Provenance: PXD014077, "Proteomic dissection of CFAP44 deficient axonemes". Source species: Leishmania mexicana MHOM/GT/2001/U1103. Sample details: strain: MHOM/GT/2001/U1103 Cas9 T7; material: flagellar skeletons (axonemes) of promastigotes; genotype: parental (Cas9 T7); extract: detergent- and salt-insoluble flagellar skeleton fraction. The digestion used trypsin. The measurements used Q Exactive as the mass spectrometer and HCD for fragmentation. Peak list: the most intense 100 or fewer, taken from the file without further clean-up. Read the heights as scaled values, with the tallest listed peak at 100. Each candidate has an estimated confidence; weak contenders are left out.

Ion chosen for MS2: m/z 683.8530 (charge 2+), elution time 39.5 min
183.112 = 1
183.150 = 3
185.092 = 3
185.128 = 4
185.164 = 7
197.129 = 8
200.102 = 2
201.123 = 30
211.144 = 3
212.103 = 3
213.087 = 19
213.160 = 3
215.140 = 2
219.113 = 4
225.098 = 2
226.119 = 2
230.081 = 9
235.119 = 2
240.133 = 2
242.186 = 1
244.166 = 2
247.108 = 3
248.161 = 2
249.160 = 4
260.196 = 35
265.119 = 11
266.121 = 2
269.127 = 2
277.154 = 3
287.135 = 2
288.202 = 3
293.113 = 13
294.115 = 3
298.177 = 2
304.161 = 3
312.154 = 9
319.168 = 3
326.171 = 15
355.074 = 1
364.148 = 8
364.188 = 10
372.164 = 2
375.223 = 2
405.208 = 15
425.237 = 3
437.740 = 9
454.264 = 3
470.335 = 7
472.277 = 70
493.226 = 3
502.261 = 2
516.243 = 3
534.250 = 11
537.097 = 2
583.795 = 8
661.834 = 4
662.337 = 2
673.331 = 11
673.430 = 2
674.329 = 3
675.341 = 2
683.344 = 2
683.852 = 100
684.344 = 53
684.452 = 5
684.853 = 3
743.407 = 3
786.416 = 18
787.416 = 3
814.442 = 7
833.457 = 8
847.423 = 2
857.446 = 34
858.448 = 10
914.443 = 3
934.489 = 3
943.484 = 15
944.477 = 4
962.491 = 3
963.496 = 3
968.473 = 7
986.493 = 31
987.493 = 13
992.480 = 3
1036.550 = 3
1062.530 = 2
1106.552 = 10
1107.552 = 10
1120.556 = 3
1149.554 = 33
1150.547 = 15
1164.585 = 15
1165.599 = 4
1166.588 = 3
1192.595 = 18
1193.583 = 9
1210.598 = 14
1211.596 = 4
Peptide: SLYEALRETER
Chance of being right: 99%
Molecular formula: C58H95N17O21
Mass error: +1.9 ppm
Intensity explained: 53%
Protein match: Asparagine synthetase a (LMXM_26_0830, E9AY61)
Position in protein: 141-151
Species: Leishmania mexicana
Neutral mass: 1365.691 Da
Residues the ladder does not order: S1-L2, A5-R7
Interpreted peaks: b2-H2O (183.112), int. AL (185.128), b2 (201.123), int. LY-CO (249.160), int. YE-CO (265.119), int. YE-CO 13C (266.121), int. LY (277.154), y2-NH3 (287.135), int. YE (293.113), int. YE 13C (294.115), y2 (304.161), int. YEA (364.148), b3 (364.188), y3 (405.208), y7++ (437.740), b4 (493.226), y8++ (502.261), y4-H2O (516.243), y4 (534.250), y9++ (583.795), y5-NH3 (673.331), y5-NH3 13C (674.329), precursor-NH3++ (675.341), precursor++ (683.852), y6-NH3 (786.416), y6-NH3 13C (787.416), b7 (833.457), y7-NH3 (857.446), y7-NH3 13C (858.448), b8 (962.491), b8 13C (963.496), y8-NH3 (986.493), y8-NH3 13C (987.493), y9-NH3 (1149.554), y9-NH3 13C (1150.547), a10 (1164.585), y9 (1166.588), b10 (1192.595)